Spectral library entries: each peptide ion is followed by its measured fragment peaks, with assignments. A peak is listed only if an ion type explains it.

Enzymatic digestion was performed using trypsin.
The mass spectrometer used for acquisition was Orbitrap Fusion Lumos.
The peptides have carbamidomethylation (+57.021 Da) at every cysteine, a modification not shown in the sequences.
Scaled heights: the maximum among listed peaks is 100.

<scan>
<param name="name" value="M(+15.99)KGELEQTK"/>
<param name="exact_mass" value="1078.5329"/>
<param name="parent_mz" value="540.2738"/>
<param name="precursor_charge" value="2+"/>
<peak_list>
  <pt mz="101.070" height="3" annotation="imm(Q)"/>
  <pt mz="129.102" height="39" annotation="y1-H2O"/>
  <pt mz="130.086" height="6" annotation="y1-NH3"/>
  <pt mz="147.113" height="11" annotation="y1"/>
  <pt mz="212.139" height="28" annotation="b2-CH4SO"/>
  <pt mz="230.149" height="3" annotation="y2-H2O"/>
  <pt mz="248.159" height="17" annotation="y2"/>
  <pt mz="259.109" height="3" annotation="b2-NH3"/>
  <pt mz="276.136" height="11" annotation="b2"/>
  <pt mz="300.155" height="3" annotation="internal GEL"/>
  <pt mz="358.206" height="5" annotation="y3-H2O"/>
  <pt mz="359.192" height="6" annotation="y3-NH3"/>
  <pt mz="371.189" height="4" annotation="internal LEQ"/>
  <pt mz="376.217" height="5" annotation="y3"/>
  <pt mz="457.744" height="3" annotation="y8-H2O^2"/>
  <pt mz="462.200" height="6" annotation="b4"/>
  <pt mz="487.246" height="3" annotation="y4-H2O"/>
  <pt mz="505.258" height="9" annotation="y4"/>
  <pt mz="575.278" height="3" annotation="b5"/>
  <pt mz="618.342" height="18" annotation="y5"/>
  <pt mz="704.329" height="6" annotation="b6"/>
  <pt mz="747.384" height="15" annotation="y6"/>
  <pt mz="786.401" height="5" annotation="y7-H2O"/>
  <pt mz="787.378" height="5" annotation="y7-NH3"/>
  <pt mz="804.405" height="98" annotation="y7"/>
  <pt mz="932.499" height="10" annotation="y8"/>
  <pt mz="1079.536" height="100" annotation="p"/>
</peak_list>
</scan>
P(correct): 99%

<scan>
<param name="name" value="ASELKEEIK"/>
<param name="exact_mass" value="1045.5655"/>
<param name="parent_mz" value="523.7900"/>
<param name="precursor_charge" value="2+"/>
<peak_list>
  <pt mz="102.055" height="9" annotation="imm(E)"/>
  <pt mz="129.102" height="28" annotation="y1-H2O"/>
  <pt mz="130.086" height="17" annotation="y1-NH3"/>
  <pt mz="131.081" height="12" annotation="a2"/>
  <pt mz="141.066" height="7" annotation="b2-H2O"/>
  <pt mz="147.113" height="32" annotation="y1"/>
  <pt mz="159.076" height="14" annotation="b2"/>
  <pt mz="189.087" height="4" annotation="internal SE-CO"/>
  <pt mz="199.071" height="4" annotation="internal SE-H2O"/>
  <pt mz="217.082" height="7" annotation="internal SE"/>
  <pt mz="242.186" height="7" annotation="y2-H2O"/>
  <pt mz="259.092" height="2" annotation="internal EE"/>
  <pt mz="260.196" height="34" annotation="y2"/>
  <pt mz="270.108" height="26" annotation="b3-H2O"/>
  <pt mz="288.119" height="16" annotation="b3"/>
  <pt mz="330.165" height="2" annotation="internal SEL"/>
  <pt mz="371.229" height="7" annotation="y3-H2O"/>
  <pt mz="372.176" height="3" annotation="internal EEI"/>
  <pt mz="373.208" height="3" annotation="a4"/>
  <pt mz="383.191" height="2" annotation="b4-H2O"/>
  <pt mz="387.187" height="4" annotation="internal KEE"/>
  <pt mz="389.239" height="5" annotation="y3"/>
  <pt mz="401.203" height="7" annotation="b4"/>
  <pt mz="500.270" height="17" annotation="y4-H2O"/>
  <pt mz="518.281" height="21" annotation="y4"/>
  <pt mz="529.297" height="2" annotation="b5"/>
  <pt mz="628.365" height="3" annotation="y5-H2O"/>
  <pt mz="640.332" height="6" annotation="b6-H2O"/>
  <pt mz="646.376" height="35" annotation="y5"/>
  <pt mz="658.341" height="8" annotation="b6"/>
  <pt mz="759.463" height="47" annotation="y6"/>
  <pt mz="769.367" height="5" annotation="b7-H2O"/>
  <pt mz="787.382" height="23" annotation="b7"/>
  <pt mz="870.492" height="29" annotation="y7-H2O"/>
  <pt mz="872.471" height="2" annotation="a8"/>
  <pt mz="882.460" height="2" annotation="b8-H2O"/>
  <pt mz="888.504" height="31" annotation="y7"/>
  <pt mz="900.467" height="8" annotation="b8"/>
  <pt mz="957.523" height="6" annotation="y8-H2O"/>
  <pt mz="975.534" height="62" annotation="y8"/>
  <pt mz="1046.572" height="100" annotation="p"/>
</peak_list>
</scan>
P(correct): 99%